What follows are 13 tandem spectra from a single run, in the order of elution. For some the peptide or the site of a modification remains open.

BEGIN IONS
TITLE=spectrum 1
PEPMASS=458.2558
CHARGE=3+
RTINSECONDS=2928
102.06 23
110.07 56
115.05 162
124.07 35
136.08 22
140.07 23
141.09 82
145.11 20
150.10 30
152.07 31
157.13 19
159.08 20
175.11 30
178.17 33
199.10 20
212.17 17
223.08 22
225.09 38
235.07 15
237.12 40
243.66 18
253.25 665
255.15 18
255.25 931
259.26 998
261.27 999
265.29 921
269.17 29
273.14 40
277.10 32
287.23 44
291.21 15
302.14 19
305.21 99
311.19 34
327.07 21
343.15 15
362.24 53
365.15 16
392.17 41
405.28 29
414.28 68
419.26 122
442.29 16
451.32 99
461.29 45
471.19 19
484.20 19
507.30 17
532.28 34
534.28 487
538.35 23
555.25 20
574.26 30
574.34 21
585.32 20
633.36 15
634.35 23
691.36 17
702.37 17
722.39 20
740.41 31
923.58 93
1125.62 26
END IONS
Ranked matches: {"(+304.21)-GGDVSDSK(+304.21)": 0.90}
Elemental formula: C45[13C]14H99N11[15N]4O21
Explained intensity: 14%
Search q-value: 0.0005
Peak labels:
m/z 451.32: y1
m/z 538.35: y2
m/z 740.41: y4
m/z 362.24: b1
m/z 419.26: b2
m/z 534.28: b3
m/z 633.36: b4
m/z 722.39: y4-H2O
m/z 702.37: b5-H2O
m/z 305.21: whole tag

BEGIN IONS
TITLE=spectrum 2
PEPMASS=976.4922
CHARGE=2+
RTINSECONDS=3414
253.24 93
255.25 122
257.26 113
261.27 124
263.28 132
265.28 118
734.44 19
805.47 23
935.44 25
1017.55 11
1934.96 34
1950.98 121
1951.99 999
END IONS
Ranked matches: {"(+304.21)-DADSQNPDAPEGK(+304.21)": 0.90}
Elemental formula: C69[13C]14H132N18[15N]4O31
Explained intensity: 56%
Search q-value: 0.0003
Peak labels:
m/z 734.44: y4
m/z 805.47: y5
m/z 1017.55: y7
m/z 935.44: b6
m/z 1951.99: precursor

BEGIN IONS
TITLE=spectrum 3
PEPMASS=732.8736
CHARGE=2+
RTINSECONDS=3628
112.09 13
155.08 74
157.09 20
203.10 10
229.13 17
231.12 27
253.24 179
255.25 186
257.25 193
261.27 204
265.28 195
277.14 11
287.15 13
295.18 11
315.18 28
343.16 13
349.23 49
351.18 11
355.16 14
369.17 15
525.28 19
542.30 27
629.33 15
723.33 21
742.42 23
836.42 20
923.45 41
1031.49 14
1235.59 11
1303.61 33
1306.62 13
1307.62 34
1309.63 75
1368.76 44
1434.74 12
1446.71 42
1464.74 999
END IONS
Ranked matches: {"(+304.21)-EC(+57.02)ELSPGVNR": 0.90}
Elemental formula: C54[13C]7H102N16[15N]2O21S
Explained intensity: 44%
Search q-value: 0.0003
Peak labels:
m/z 542.30: y5
m/z 629.33: y6
m/z 742.42: y7
m/z 1031.49: y9
m/z 723.33: b3
m/z 836.42: b4
m/z 923.45: b5
m/z 525.28: y5-NH3
m/z 1464.74: precursor
m/z 112.09: imm(R-NH3)

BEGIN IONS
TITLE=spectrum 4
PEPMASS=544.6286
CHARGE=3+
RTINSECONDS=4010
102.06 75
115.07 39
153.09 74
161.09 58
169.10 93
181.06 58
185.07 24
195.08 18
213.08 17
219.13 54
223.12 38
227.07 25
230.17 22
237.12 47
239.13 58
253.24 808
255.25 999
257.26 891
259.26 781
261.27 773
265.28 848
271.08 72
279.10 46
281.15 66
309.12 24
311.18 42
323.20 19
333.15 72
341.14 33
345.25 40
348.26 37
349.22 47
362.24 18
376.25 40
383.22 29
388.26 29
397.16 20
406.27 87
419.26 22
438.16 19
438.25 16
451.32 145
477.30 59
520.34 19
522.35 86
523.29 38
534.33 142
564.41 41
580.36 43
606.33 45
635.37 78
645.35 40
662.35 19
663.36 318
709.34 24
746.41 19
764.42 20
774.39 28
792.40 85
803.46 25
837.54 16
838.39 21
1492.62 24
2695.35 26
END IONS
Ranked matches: {"(+304.21)-TAGEEEM(+15.99)IK(+304.21)": 0.90}
Elemental formula: C57[13C]14H120N12[15N]4O24S
Explained intensity: 13%
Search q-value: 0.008
Peak labels:
m/z 451.32: y1
m/z 564.41: y2
m/z 406.27: b1
m/z 477.30: b2
m/z 534.33: b3
m/z 663.36: b4
m/z 792.40: b5
m/z 645.35: b4-H2O
m/z 774.39: b5-H2O
m/z 102.06: imm(E)

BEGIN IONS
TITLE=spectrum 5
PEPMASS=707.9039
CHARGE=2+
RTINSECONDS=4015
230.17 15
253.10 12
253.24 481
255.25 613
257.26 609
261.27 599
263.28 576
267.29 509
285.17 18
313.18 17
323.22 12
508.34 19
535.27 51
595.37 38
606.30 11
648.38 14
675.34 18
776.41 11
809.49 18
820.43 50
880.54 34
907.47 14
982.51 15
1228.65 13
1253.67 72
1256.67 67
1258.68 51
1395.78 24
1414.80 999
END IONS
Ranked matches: {"(+304.21)-DDATLSGK(+304.21)": 0.90}
Elemental formula: C48[13C]14H105N11[15N]4O21
Explained intensity: 25%
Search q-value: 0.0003
Peak labels:
m/z 508.34: y2
m/z 595.37: y3
m/z 809.49: y5
m/z 880.54: y6
m/z 535.27: b2
m/z 606.30: b3
m/z 820.43: b5
m/z 907.47: b6
m/z 1414.80: precursor

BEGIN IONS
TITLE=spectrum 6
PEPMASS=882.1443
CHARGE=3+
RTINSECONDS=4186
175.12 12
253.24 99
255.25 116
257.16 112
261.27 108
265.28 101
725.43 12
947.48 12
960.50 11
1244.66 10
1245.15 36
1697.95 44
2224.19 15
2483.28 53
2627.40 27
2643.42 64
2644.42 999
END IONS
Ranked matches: {"(+304.21)-DAQQAEPEGQEK(+304.21)PSPAVVR": 0.60}
Peak labels:
m/z 175.12: y1
m/z 725.43: y7
m/z 1697.95: y13
m/z 947.48: b6
m/z 960.50: b12^2
m/z 257.16: y2-NH3
m/z 2644.42: precursor

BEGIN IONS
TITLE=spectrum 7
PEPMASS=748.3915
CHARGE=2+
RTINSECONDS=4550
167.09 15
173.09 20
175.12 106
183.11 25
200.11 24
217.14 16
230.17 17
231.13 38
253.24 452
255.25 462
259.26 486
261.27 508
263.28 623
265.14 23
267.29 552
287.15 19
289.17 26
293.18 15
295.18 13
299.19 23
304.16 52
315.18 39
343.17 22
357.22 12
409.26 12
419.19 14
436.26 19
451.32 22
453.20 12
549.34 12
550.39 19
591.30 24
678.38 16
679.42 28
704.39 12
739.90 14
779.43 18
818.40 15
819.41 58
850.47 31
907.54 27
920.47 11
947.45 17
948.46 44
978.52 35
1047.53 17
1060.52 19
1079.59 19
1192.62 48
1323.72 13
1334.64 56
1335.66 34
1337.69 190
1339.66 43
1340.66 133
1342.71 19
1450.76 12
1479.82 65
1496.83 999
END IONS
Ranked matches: {"(+304.21)-MIETAQVDER": 0.90}
Elemental formula: C56[13C]7H107N15[15N]2O22S
Explained intensity: 7%
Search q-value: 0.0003
Peak labels:
m/z 175.12: y1
m/z 304.16: y2
m/z 419.19: y3
m/z 818.40: y7
m/z 947.45: y8
m/z 1060.52: y9
m/z 436.26: b1
m/z 549.34: b2
m/z 678.38: b3
m/z 779.43: b4
m/z 850.47: b5
m/z 978.52: b6
m/z 1192.62: b8

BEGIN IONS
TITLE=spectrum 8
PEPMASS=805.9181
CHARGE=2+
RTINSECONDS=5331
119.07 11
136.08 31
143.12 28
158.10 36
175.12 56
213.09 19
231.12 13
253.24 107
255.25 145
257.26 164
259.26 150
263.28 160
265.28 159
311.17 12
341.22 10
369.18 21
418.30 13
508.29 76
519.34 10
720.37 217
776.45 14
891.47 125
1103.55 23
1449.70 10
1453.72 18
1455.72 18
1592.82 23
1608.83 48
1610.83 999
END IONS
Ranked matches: {"(+304.21)-LTQEDPDYGLR": 0.99}
Elemental formula: C64[13C]7H112N16[15N]2O24
Explained intensity: 58%
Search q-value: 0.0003
Peak labels:
m/z 175.12: y1
m/z 508.29: y4
m/z 720.37: y6
m/z 418.30: b1
m/z 519.34: b2
m/z 776.45: b4
m/z 891.47: b5
m/z 1103.55: b7
m/z 1610.83: precursor
m/z 136.08: imm(Y)

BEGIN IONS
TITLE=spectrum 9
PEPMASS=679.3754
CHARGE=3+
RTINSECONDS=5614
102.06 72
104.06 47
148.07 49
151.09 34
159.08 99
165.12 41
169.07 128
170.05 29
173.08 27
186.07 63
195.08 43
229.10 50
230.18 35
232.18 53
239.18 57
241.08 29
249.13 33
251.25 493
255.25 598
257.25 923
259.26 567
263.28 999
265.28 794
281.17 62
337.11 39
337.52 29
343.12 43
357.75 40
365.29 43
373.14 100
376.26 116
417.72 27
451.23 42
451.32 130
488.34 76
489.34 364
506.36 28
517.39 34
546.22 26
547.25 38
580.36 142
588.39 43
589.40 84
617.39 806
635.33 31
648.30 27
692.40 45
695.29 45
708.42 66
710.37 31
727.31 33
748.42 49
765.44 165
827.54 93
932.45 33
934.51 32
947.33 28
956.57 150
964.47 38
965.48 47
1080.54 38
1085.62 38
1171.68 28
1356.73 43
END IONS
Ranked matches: {"(+304.21)-ALQPLEEGEGQEK(+304.21)": 0.99}
Elemental formula: C76[13C]14H148N18[15N]4O30
Explained intensity: 27%
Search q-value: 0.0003
Peak labels:
m/z 451.32: y1
m/z 580.36: y2
m/z 708.42: y3
m/z 765.44: y4
m/z 1080.54: y7
m/z 710.37: y10^2
m/z 376.26: b1
m/z 489.34: b2
m/z 617.39: b3
m/z 827.54: b5
m/z 956.57: b6
m/z 1085.62: b7
m/z 748.42: y4-NH3
m/z 589.40: a3
m/z 373.14: int. EGEG

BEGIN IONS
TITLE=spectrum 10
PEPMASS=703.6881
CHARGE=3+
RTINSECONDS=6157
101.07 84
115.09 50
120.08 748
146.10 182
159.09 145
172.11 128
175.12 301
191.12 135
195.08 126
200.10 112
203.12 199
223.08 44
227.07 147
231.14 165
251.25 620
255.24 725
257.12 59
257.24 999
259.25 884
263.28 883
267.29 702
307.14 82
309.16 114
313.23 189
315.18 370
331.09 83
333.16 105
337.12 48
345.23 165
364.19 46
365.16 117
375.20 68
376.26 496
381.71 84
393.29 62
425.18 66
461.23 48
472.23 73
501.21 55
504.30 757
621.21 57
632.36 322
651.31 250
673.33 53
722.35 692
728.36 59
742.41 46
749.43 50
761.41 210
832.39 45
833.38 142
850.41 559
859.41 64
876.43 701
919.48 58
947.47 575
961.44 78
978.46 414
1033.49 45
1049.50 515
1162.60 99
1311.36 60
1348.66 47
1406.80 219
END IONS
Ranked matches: {"(+304.21)-AQQEDAIAQQAFEEAR": 0.99}
Elemental formula: C83[13C]7H142N24[15N]2O32
Explained intensity: 45%
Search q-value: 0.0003
Peak labels:
m/z 175.12: y1
m/z 375.20: y3
m/z 651.31: y5
m/z 722.35: y6
m/z 850.41: y7
m/z 978.46: y8
m/z 1049.50: y9
m/z 1162.60: y10
m/z 1348.66: y12
m/z 376.26: b1
m/z 504.30: b2
m/z 632.36: b3
m/z 761.41: b4
m/z 876.43: b5
m/z 947.47: b6
m/z 832.39: y7-H2O
m/z 833.38: y7-NH3
m/z 961.44: y8-NH3
m/z 859.41: b5-NH3
m/z 919.48: a6
m/z 257.12: int. QQ
m/z 120.08: imm(F)

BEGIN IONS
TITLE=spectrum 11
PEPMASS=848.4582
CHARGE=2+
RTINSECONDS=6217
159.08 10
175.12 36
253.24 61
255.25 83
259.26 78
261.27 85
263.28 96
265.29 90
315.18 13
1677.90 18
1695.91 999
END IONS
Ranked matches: {"(+304.21)-TGTAEVSSILEER": 0.60}
Peak labels:
m/z 175.12: y1
m/z 1695.91: precursor

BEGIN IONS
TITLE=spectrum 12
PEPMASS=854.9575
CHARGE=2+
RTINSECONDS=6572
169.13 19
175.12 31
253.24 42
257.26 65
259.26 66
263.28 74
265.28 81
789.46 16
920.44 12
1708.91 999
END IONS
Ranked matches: {"(+304.21)-EEIIPVAAEYDR": 0.60}
Peak labels:
m/z 175.12: y1
m/z 920.44: y8
m/z 789.46: b4
m/z 1708.91: precursor

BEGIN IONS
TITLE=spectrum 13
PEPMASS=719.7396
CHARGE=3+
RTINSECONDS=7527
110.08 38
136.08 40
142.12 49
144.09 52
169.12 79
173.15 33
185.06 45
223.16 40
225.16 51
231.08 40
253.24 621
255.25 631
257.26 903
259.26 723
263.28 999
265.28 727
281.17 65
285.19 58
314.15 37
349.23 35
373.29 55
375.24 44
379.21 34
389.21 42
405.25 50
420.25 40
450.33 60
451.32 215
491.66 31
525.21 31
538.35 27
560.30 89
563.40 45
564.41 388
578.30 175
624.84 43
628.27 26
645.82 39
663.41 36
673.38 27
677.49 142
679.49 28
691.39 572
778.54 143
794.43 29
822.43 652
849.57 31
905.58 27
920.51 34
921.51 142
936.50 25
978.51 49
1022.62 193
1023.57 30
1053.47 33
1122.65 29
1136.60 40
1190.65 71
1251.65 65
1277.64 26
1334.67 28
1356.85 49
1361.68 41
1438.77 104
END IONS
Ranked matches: {"(+304.21)-DASLMVTNDGATILK(+304.21)": 0.99}
Elemental formula: C81[13C]14H163N19[15N]4O30S
Explained intensity: 28%
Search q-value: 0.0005
Peak labels:
m/z 451.32: y1
m/z 564.41: y2
m/z 677.49: y3
m/z 778.54: y4
m/z 849.57: y5
m/z 578.30: b3
m/z 691.39: b4
m/z 822.43: b5
m/z 921.51: b6
m/z 1136.60: b8
m/z 560.30: b3-H2O
m/z 673.38: b4-H2O
m/z 1361.68: b11-H2O

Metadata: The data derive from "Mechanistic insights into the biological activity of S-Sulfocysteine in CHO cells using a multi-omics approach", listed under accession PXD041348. The sample analysed here came from Cricetulus griseus. The sample: run type: fraction series; strain: CHO-K1 GS; material: cells; extract: tryptic peptides, high pH reversed-phase fraction; fraction: fraction 1. Digestion: trypsin. MS used: timsTOF Pro.